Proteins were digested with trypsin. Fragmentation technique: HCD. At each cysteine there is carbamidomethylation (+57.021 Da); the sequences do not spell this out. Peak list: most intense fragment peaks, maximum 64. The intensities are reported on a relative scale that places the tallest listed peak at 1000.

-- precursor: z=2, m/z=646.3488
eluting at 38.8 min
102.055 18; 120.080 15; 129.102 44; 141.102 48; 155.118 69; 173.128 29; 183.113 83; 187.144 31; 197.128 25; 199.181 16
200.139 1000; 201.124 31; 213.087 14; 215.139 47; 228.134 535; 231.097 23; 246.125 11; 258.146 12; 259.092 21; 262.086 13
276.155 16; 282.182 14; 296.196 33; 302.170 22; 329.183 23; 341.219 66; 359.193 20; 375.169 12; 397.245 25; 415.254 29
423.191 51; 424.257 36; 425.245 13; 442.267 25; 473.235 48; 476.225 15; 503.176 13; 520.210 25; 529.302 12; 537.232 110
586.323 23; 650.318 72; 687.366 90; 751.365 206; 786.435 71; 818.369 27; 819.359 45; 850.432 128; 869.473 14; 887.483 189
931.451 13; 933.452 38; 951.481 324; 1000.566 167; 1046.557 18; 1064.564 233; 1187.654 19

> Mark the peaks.
276.155	y2 +EK
423.191	y3 +M[Oxidation]
537.232	y4 +N
650.318	y5 +L
751.365	y6 +T
850.432	y7 +V
951.481	y8 +T
1064.564	y9 +I
228.134	b2 +NI
341.219	b3 +I
442.267	b4 +T
129.102	y1-H2O
258.146	y2-H2O
359.193	y3-CH4SO
473.235	y4-CH4SO
520.210	y4-NH3
586.323	y5-CH4SO
687.366	y6-CH4SO
786.435	y7-CH4SO
887.483	y8-CH4SO
1000.566	y9-CH4SO
1046.557	y9-H2O
424.257	b4-H2O
200.139	a2
173.128	int. TV-CO
183.113	int. TV-H2O
187.144	int. IT-CO
197.128	int. IT-H2O
201.124	int. TV
215.139	int. IT
262.086	int. NM[Oxidation]
302.170	int. TVT
329.183	int. TLN
375.169	int. LNM[Oxidation]
415.254	int. ITVT
102.055	E immonium

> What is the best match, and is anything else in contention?
NIITVTLNM[Oxidation]EK (prob. 0.99)

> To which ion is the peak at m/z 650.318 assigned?
The ion y5 gives the peak at m/z 650.318; it corresponds to the last 5 residues (LNMEK), charge 1+.

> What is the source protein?
Segment polarity protein dishevelled homolog DVL-3 (DVL3, Q92997), residues 246 to 256 (shared; other genes: 1).

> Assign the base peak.
The ion a2 accounts for m/z 200.139: the first 2 residues (NI), charge 1+, minus CO.

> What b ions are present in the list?
b2, b3 and b4.